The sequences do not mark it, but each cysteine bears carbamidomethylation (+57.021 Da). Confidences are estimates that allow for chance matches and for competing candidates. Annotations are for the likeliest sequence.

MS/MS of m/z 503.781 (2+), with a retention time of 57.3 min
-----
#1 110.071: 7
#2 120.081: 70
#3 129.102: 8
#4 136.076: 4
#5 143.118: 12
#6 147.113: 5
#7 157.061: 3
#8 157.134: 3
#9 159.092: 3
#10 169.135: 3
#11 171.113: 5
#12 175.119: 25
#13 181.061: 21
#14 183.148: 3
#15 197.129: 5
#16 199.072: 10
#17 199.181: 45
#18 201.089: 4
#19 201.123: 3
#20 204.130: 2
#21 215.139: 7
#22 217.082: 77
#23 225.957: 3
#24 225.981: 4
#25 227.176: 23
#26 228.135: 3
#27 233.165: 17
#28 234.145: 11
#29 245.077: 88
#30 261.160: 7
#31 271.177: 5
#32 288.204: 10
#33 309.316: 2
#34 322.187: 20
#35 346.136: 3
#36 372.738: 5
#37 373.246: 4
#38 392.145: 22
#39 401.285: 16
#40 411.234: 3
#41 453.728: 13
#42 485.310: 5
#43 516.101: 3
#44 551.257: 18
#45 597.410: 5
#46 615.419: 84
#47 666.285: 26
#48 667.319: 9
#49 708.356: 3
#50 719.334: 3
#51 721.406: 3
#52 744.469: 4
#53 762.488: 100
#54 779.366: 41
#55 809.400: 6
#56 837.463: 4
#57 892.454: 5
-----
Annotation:
* 175.119 = y1 +R
* 288.204 = y2 +I
* 401.285 = y3 +L
* 615.419 = y5 +LT
* 762.488 = y6 +F
* 245.077 = b2 +DE
* 392.145 = b3 +F
* 271.177 = y2-NH3
* 485.310 = y4-NH3
* 597.410 = y5-H2O
* 372.738 = y6-H2O^2
* 217.082 = a2
* 197.129 = internal LT-H2O
* 199.181 = internal LI-CO
* 215.139 = internal LT
* 227.176 = internal LI
* 233.165 = internal FL-CO
* 261.160 = internal FL
* 120.081 = imm F
Leading candidate: DEFLTLIR
Probability correct: 99%
Molecular formula: C46H75N11O14 | Monoisotopic mass: 1005.5495 Da | Matched intensity: 68% | Protein: GTP cyclohydrolase 1 (gch1, A0A8D3CAH6) | Protein's organism: Scophthalmus maximus | Measured neutral mass: 1005.547 Da

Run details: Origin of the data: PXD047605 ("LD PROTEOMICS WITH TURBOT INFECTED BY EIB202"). Species: Scophthalmus maximus. Sample conditions: material: liver lipid droplets; time: 48 hours post-injection; treatment: PBS injection (control). Protease for the digest: trypsin. Peptides were fragmented with HCD and the spectra were recorded on Q Exactive HF.